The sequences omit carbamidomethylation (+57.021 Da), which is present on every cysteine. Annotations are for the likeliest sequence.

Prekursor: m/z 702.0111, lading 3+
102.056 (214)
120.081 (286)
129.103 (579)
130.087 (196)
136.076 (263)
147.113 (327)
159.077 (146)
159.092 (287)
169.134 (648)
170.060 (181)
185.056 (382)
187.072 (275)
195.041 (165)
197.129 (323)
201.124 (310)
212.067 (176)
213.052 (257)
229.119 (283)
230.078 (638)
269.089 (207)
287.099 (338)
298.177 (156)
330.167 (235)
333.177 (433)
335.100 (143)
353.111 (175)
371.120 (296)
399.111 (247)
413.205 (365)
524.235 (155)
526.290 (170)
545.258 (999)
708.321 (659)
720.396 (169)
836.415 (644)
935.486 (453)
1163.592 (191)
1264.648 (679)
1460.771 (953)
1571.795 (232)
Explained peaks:
imm. E 102.056
y1-H2O 129.103
y1-NH3 130.087
imm. Y 136.076
y1 147.113
internal GE-CO 159.077
internal PV-CO 169.134
internal GE 187.072
internal PV 197.129
internal VT 201.124
b2-H2O 212.067
b2-NH3 213.052
internal EV 229.119
b2 230.078
b3-H2O 269.089
b3 287.099
internal PVT 298.177
internal TDL 330.167
y3 333.177
internal PVTD 413.205
internal PVTDL 526.290
y5 545.258
y6 708.321
y7 836.415
y8 935.486
y10 1163.592
y11 1264.648
y13 1460.771
y14-H2O 1571.795
Top hit: DNGEVEPVTDLVKYPDGEK, very strong
PTMs: none
Formula: C91H142N22O35
Monoisotopic mass: 2103.0008 Da
Error: +5.1 ppm
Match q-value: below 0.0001
From protein: Lipoprotein (HMPREF9195_01444, A0AA87NQL0)
Observed mass: 2103.011 Da
Stretches of unproven order: D1-N2, E4-E6, P7-V8, D10-L11, P15-D16, G17-E18

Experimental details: Sample conditions: material: cell pellet. Peptides were generated by digestion with trypsin. For these measurements the instrument was Q Exactive.